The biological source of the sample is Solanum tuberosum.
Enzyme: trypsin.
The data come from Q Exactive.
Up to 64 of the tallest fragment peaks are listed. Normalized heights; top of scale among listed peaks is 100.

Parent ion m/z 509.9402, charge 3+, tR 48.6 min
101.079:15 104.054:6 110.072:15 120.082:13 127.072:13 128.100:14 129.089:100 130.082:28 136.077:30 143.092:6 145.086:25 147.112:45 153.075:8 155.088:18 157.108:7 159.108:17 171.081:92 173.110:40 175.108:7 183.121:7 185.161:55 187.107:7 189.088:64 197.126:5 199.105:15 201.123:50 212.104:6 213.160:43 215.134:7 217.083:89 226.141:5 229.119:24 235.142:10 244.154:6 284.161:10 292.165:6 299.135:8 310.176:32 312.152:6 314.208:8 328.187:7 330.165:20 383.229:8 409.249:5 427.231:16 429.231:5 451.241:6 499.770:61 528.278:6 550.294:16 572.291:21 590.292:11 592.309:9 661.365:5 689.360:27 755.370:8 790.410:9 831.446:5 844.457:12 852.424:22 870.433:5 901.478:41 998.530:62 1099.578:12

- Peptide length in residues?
  It contains 14 residues.

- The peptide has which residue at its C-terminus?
  Lysine, i.e. K.

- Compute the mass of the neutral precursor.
  1526.799 Da, found by subtracting 1.00728 from the m/z and multiplying the difference by 3.

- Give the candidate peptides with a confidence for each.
  TDLVTPGGSKYVYK [0.99]

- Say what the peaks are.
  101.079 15 ?
104.054 6 ?
110.072 15 ?
120.082 13 ?
127.072 13 ?
128.100 14 ?
129.089 100 ?
130.082 28 ?
136.077 30 Y immonium
143.092 6 ?
145.086 25 ?
147.112 45 y1
153.075 8 ?
155.088 18 ?
157.108 7 ?
159.108 17 ?
171.081 92 ?
173.110 40 ?
175.108 7 ?
183.121 7 ?
185.161 55 ?
187.107 7 ?
189.088 64 a2
197.126 5 ?
199.105 15 ?
201.123 50 ?
212.104 6 int. PGG
213.160 43 ?
215.134 7 ?
217.083 89 b2
226.141 5 ?
229.119 24 ?
235.142 10 ?
244.154 6 ?
284.161 10 ?
292.165 6 y2-18
299.135 8 int. PGGS
310.176 32 y2
312.152 6 b3-18
314.208 8 int. LVT
328.187 7 int. DLV
330.165 20 b3
383.229 8 ?
409.249 5 y3
427.231 16 int. PGGSK
429.231 5 b4
451.241 6 y8^2+
499.770 61 y9^2+
528.278 6 ?
550.294 16 y10^2+
572.291 21 ?
590.292 11 int. PGGSKY
592.309 9 ?
661.365 5 ?
689.360 27 ?
755.370 8 ?
790.410 9 ?
831.446 5 ?
844.457 12 y7
852.424 22 ?
870.433 5 ?
901.478 41 y8
998.530 62 y9
1099.578 12 y10

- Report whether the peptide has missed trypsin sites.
  Count: 1. Location: after K10.

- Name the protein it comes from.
  Cysteine protease inhibitor 1 (P20347), residues 168 to 181 (other genes whose proteins hold it: 2).